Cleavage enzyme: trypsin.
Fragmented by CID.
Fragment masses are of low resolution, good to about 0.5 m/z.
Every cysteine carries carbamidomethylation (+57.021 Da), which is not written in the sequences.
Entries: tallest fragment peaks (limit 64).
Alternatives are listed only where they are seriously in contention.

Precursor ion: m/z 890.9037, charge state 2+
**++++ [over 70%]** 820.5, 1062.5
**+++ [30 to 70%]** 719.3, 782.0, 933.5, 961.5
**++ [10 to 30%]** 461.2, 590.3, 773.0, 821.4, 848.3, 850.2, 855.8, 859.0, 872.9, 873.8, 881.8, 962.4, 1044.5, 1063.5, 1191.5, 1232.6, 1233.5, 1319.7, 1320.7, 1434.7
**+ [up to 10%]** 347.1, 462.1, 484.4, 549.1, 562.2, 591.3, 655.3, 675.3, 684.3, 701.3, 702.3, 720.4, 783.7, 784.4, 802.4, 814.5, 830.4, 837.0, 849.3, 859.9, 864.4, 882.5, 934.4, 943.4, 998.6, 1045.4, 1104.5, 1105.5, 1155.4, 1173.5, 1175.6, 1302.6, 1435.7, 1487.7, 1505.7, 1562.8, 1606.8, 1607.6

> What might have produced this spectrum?
AM[Oxidation]QDSGLEITEENATR (0.99)

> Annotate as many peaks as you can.
461.2,y(4)
590.3,y(5)
820.5,y(7)
933.5,y(8)
1062.5,y(9)
1175.6,y(10)
1232.6,y(11)
1319.7,y(12)
1434.7,y(13)
1562.8,y(14)
782.0,y(14)++
848.3,b(8)
961.5,b(9)
1191.5,b(11)
1320.7,b(12)
1505.7,b(14)
1606.8,b(15)
802.4,y(7)-H2O
773.0,y(14)-H2O++
702.3,b(7)-NH3
830.4,b(8)-H2O
943.4,b(9)-H2O
1173.5,b(11)-H2O
1487.7,b(14)-H2O
719.3,y(6) or b(7)
1044.5,b(10)-H2O or y(9)-H2O
881.8,prec-H2O++
591.3,y(5) isotope
821.4,y(7) isotope
849.3,b(8) isotope
934.4,y(8) isotope
962.4,b(9) isotope
1063.5,y(9) isotope
1233.5,y(11) isotope
1435.7,y(13) isotope
1607.6,b(15) isotope

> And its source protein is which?
3-oxoacyl-[acyl-carrier-protein] synthase 2 (fabF, P0AAI7), residues 85 to 100.

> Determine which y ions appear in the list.
y4, y5, y7, y8, y9, y10, y11, y12, y13 and y14.

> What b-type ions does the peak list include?
b8, b9, b11, b12, b14 and b15.